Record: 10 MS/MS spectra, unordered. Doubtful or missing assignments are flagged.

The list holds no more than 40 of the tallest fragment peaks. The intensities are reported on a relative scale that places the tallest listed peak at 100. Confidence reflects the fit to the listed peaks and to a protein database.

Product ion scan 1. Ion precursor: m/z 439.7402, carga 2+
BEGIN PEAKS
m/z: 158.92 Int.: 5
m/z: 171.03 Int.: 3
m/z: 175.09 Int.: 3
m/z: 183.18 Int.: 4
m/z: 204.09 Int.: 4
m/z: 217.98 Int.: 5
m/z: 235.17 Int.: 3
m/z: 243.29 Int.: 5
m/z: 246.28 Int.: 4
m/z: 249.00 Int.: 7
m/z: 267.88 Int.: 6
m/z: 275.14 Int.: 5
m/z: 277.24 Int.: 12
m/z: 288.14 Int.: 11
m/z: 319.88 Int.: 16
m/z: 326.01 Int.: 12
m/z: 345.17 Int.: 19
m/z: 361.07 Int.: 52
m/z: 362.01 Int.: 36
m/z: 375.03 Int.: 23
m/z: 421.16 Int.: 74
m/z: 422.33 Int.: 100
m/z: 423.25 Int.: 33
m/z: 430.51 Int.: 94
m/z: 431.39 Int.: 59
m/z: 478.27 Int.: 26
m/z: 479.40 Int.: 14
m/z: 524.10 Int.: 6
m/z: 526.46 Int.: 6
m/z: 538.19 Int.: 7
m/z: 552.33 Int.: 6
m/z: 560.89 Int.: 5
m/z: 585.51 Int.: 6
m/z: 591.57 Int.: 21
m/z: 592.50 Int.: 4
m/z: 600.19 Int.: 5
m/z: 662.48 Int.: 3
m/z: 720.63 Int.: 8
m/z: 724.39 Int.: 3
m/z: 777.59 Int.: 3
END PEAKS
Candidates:
- TGEILW[+3.9949]R, moderate
Measured neutral mass: 877.466 Da
Peak annotations:
y1 175.09
y3 478.27
y4 591.57
y5 720.63
y5^2+ 361.07
y6 777.59
b3 288.14
precursor-H2O^2+ 430.51
y4 M+1 592.50

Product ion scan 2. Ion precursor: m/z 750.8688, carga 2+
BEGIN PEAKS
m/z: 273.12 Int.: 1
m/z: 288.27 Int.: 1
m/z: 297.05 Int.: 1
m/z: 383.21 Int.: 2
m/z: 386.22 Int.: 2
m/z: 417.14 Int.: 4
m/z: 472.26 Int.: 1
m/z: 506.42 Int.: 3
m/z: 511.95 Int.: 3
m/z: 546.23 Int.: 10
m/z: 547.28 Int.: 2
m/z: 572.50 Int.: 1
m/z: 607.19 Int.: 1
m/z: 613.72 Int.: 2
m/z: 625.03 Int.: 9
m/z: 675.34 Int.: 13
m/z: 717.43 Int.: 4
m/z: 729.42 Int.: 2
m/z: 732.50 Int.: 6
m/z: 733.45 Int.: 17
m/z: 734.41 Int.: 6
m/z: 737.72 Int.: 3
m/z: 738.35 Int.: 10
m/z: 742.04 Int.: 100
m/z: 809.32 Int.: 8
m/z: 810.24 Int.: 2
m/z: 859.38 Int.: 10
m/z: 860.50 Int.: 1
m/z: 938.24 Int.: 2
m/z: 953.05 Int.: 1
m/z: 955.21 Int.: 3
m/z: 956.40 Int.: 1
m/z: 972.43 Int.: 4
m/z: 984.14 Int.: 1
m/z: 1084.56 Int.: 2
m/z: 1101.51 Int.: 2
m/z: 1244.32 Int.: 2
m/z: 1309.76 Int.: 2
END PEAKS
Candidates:
- QQE[+14.0157]ELLAEENQR, moderate
- QQEE[+14.0157]LLAEENQR, very low
Positional isomers that this scan does not fully resolve.
Source protein: Plectin (PLEC, Q15149) | Measured neutral mass: 1499.723 Da
Peak annotations for the first candidate:
y3 417.14
y4 546.23
y5 675.34
y7 859.38
y8 972.43
b3-NH3 383.21
b5-NH3 625.03
b6-NH3 738.35
b7-NH3 809.32
b8-NH3 938.24
precursor-H2O^2+ 742.04
y4 M+1 547.28
b7-NH3 M+1 810.24
y7 M+1 860.50

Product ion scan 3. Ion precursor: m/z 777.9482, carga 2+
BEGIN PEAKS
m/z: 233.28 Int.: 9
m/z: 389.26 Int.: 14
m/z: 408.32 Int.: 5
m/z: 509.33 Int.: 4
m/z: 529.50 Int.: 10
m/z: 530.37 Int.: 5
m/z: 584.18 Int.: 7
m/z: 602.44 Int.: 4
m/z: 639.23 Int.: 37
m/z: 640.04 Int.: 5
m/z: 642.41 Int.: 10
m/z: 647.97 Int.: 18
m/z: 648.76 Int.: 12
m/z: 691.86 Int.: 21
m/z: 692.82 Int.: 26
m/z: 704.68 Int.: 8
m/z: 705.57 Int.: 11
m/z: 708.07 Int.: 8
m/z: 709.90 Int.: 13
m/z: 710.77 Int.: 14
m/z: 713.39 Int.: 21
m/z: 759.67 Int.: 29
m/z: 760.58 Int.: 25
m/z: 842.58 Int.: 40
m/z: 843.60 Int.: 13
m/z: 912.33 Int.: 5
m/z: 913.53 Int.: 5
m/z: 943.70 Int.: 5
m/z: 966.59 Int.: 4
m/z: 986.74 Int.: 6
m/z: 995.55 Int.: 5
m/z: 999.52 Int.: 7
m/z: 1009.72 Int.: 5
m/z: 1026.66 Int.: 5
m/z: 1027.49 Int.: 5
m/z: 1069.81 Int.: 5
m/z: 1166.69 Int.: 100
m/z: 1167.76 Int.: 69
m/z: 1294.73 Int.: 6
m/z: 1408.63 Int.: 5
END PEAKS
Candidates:
- FIQPNIGE[+14.0157]LPTALK, high
Theoretical neutral mass: 1553.8817 Da | Source protein: Cytoskeleton-associated protein 5 (CKAP5, Q14008) | Measured neutral mass: 1553.882 Da | Order taken from the database: N5-I6, G7-E8, P10-K14
Peak annotations:
y5 529.50
y6 642.41
y8 842.58
y10 1069.81
y11 1166.69
y12 1294.73
y12^2+ 647.97
y13^2+ 704.68
b3 389.26
b6 713.39
b8 913.53
b9 1026.66
a2 233.28
y8 M+1 843.60
y11 M+1 1167.76

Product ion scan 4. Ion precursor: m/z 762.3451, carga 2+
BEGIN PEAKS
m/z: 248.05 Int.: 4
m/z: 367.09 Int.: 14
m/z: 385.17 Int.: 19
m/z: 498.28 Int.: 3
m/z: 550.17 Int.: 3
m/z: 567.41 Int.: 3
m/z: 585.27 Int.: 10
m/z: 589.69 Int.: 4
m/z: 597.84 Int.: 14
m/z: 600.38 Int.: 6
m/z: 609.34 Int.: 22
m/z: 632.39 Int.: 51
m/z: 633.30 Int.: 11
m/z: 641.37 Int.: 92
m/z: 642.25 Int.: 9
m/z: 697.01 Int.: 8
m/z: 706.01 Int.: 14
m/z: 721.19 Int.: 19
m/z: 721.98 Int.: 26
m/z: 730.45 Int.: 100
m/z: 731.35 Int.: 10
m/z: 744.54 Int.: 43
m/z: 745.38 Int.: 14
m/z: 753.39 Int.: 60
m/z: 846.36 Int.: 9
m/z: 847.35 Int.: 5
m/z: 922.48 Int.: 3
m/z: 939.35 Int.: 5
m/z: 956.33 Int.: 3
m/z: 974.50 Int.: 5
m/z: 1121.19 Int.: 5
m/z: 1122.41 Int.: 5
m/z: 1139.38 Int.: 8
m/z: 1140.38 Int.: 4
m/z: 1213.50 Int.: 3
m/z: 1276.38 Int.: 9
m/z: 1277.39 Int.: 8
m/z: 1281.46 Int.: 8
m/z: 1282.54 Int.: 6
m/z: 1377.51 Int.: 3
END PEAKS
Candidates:
- LESGM[+31.9898]QNM[+15.9949]SIHTK, high
Theoretical neutral mass: 1522.6756 Da | Source protein: Keratin, type II cytoskeletal 8 (KRT8, P05787) | Measured neutral mass: 1522.676 Da | Order taken from the database: G4-M5, N7-M8
Peak annotations:
y2 248.05
y3 385.17
y4 498.28
y5 585.27
y7 846.36
y8 974.50
y10^2+ 597.84
y11 1281.46
y11^2+ 641.37
y12^2+ 706.01
b5 550.17
b8 939.35
b10 1139.38
b11 1276.38
b12 1377.51
y8-H2O 956.33
y11-H2O^2+ 632.39
y12-H2O^2+ 697.01
b10-NH3 1122.41
y3-H2O or y6^2+ 367.09
precursor-H2O^2+ 753.39
y7 M+1 847.35
b10 M+1 1140.38
b11 M+1 1277.39
y11 M+1 1282.54

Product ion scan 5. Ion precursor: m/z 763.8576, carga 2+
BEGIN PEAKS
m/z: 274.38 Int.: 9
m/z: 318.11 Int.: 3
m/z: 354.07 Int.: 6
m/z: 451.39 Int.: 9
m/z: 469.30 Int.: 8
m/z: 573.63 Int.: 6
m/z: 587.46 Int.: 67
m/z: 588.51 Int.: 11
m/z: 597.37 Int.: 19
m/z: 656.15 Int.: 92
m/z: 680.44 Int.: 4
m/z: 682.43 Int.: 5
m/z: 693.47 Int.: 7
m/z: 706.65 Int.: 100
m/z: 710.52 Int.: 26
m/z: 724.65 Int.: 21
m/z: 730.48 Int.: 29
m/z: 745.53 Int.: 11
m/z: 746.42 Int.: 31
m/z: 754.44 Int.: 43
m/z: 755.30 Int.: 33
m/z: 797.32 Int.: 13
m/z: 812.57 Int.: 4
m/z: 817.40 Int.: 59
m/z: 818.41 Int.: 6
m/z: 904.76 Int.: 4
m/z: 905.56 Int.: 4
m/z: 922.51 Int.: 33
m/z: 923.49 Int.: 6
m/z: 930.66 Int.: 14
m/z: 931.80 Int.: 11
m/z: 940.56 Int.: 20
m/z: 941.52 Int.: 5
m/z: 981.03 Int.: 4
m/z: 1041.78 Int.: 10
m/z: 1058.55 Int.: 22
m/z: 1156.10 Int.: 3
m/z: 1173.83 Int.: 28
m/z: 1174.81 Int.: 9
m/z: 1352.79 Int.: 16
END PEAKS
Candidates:
- DTHDQLSE[+14.0157]PSEVR, high
Theoretical neutral mass: 1525.7009 Da | Source protein: Plectin (PLEC, Q15149) | Measured neutral mass: 1525.701 Da | Order taken from the database: P9-E11
Peak annotations:
y2 274.38
y5 587.46
y6 730.48
y7 817.40
y8 930.66
y9 1058.55
y10 1173.83
y11^2+ 656.15
y12^2+ 706.65
b3 354.07
b4 469.30
b5 597.37
b6 710.52
b7 797.32
b8 940.56
b12 1352.79
y9-NH3 1041.78
b4-H2O 451.39
b6-NH3 693.47
b8-H2O 922.51
a6 682.43
precursor-H2O^2+ 754.44
y5 M+1 588.51
y7 M+1 818.41
b8 M+1 941.52
y10 M+1 1174.81

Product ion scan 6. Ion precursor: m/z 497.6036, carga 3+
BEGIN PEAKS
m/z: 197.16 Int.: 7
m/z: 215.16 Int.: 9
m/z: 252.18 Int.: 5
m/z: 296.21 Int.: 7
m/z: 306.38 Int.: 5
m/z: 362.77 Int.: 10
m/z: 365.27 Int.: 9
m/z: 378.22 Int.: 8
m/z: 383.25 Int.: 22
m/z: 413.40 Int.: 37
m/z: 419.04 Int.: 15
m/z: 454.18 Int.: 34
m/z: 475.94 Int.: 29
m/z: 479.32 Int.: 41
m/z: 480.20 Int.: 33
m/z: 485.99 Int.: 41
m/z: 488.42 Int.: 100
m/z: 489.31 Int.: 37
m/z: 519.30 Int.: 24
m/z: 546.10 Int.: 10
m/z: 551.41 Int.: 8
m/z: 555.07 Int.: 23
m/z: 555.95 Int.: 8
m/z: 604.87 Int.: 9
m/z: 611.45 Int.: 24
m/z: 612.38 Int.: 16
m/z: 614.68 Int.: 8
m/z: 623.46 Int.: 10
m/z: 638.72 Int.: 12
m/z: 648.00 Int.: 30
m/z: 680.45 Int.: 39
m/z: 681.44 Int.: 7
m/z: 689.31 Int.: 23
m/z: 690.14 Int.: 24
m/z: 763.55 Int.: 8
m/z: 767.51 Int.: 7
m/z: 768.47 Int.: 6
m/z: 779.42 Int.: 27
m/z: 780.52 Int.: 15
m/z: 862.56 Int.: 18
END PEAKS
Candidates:
- [+26.0157]-IGSVAPDTINNHVK, moderate
Measured neutral mass: 1489.789 Da
Peak annotations:
y5 611.45
y5^2+ 306.38
y6^2+ 362.77
y7^2+ 413.40
y9^2+ 519.30
y12^2+ 648.00
b2 197.16
b5 454.18
b6 551.41
b8 767.51
b12^2+ 623.46
y4-H2O 479.32
b9-H2O 862.56
b4-H2O or y3-H2O 365.27
y3 or b4 383.25
y10^2+ or b11^2+ 555.07

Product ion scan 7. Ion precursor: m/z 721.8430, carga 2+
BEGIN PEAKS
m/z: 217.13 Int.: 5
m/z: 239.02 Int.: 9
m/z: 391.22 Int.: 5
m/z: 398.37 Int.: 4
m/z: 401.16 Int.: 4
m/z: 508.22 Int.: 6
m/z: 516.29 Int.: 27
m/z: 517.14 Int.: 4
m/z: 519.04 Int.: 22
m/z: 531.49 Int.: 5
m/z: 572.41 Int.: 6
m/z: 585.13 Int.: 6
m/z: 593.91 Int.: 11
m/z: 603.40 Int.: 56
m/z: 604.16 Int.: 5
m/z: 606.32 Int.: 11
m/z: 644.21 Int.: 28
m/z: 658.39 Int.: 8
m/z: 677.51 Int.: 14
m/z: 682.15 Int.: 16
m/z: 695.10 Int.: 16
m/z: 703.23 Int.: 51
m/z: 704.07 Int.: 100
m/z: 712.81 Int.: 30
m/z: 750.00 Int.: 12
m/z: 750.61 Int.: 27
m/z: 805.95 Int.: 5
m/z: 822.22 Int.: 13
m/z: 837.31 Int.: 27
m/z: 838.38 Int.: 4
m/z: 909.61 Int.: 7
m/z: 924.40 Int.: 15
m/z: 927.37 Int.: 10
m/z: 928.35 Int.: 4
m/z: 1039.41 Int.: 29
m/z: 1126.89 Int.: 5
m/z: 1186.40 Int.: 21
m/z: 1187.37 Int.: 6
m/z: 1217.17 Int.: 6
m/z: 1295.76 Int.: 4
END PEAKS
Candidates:
- [+42.0106]-LTFDSSFSPNTGK, high
Theoretical neutral mass: 1441.6725 Da | Source protein: Non-selective voltage-gated ion channel VDAC1 (VDAC1, P21796) | Measured neutral mass: 1441.671 Da | Order taken from the database: P9-K13
Peak annotations:
y5 516.29
y6 603.40
y7 750.61
y8 837.31
y9 924.40
y10 1039.41
y11 1186.40
y11^2+ 593.91
y12^2+ 644.21
b4 519.04
b5 606.32
b8 927.37
y4-H2O 401.16
b2-H2O 239.02
b7-H2O 822.22
precursor-H2O^2+ 712.81
y5 M+1 517.14
y8 M+1 838.38
b8 M+1 928.35
y11 M+1 1187.37

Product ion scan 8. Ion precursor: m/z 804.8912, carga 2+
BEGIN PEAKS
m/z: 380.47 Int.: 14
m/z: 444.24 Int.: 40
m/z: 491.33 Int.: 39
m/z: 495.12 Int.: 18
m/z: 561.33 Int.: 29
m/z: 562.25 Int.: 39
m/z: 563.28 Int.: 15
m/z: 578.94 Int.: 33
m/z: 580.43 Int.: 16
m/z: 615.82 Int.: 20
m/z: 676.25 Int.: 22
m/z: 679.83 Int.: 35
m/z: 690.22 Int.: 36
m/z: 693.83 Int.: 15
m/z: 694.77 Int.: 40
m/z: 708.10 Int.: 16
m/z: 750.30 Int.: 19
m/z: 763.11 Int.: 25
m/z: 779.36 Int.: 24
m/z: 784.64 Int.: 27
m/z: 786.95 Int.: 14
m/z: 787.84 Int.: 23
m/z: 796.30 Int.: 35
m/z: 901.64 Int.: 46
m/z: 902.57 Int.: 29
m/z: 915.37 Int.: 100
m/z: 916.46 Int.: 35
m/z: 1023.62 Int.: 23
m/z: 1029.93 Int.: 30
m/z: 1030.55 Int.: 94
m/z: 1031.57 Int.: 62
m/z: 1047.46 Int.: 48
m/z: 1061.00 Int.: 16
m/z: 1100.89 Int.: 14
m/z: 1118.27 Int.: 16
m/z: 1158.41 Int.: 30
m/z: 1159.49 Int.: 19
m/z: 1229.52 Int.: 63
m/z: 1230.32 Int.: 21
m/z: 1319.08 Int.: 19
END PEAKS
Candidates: no peptide assigned
Measured neutral mass: 1607.768 Da

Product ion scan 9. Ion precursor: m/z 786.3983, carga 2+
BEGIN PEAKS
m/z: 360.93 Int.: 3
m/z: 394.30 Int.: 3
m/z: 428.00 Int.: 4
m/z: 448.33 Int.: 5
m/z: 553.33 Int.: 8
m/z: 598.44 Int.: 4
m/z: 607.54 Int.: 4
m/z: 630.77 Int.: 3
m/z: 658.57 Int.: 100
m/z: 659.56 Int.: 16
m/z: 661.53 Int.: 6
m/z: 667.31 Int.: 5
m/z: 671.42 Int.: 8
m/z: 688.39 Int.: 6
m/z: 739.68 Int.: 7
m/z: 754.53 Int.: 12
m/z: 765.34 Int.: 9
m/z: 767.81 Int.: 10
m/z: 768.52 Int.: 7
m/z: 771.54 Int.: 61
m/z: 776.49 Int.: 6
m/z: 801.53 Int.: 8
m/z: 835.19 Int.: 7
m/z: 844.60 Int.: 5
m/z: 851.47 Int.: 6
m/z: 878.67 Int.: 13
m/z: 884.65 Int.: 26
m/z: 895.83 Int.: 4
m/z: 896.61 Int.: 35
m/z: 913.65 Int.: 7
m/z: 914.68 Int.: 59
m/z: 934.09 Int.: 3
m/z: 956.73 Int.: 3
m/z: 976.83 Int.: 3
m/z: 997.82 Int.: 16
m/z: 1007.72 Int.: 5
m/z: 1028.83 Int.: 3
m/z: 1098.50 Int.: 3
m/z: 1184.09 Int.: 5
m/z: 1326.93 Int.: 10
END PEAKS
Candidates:
- DDGTGQ[+0.9840]LLLPLSDAR, very high
Theoretical neutral mass: 1570.7839 Da | Source protein: Plectin (PLEC, Q15149) | Measured neutral mass: 1570.782 Da | Order taken from the database: D1-Q6, P10-L11, S12-D13, A14-R15
Peak annotations:
y4 448.33
y6 658.57
y7 771.54
y8 884.65
y9 997.82
b7 688.39
b8 801.53
b9 914.68
b13 1326.93
y7-NH3 754.53
b7-NH3 671.42
b9-H2O 896.61
y6 M+1 659.56

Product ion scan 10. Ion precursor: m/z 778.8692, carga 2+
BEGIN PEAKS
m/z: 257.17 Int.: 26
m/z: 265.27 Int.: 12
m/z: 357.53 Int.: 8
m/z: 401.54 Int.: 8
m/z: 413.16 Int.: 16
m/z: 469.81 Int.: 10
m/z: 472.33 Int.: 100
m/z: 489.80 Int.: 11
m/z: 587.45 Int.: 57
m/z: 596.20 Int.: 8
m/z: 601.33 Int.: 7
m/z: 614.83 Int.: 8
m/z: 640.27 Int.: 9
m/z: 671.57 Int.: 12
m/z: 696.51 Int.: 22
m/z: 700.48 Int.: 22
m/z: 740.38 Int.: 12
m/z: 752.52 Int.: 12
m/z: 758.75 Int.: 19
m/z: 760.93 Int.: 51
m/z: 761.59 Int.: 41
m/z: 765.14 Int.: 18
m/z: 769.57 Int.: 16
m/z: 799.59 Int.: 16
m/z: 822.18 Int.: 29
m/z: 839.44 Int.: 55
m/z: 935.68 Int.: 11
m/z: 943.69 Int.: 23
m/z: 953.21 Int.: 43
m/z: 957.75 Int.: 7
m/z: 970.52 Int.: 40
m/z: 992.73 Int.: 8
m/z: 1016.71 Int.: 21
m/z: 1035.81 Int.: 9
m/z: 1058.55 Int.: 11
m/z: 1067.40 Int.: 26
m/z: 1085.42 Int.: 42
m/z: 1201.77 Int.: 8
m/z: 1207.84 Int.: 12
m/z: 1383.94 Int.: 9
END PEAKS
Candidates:
- [+26.0157]-SGGGAGSNGSVLDPAER, high
Theoretical neutral mass: 1555.7227 Da | Measured neutral mass: 1555.724 Da | Order taken from the database: S1-A5, S7-N8, P14-R17
Peak annotations:
y4 472.33
y5 587.45
y6 700.48
y7 799.59
y9 943.69
y12 1201.77
y12^2+ 601.33
b6 413.16
b9 671.57
b12 970.52
b13 1085.42
b10-H2O 740.38
b11-H2O 839.44
a4 257.17

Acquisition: Species sampled: Homo sapiens. Digestion was done with trypsin. Fragment tolerance: 0.5 m/z.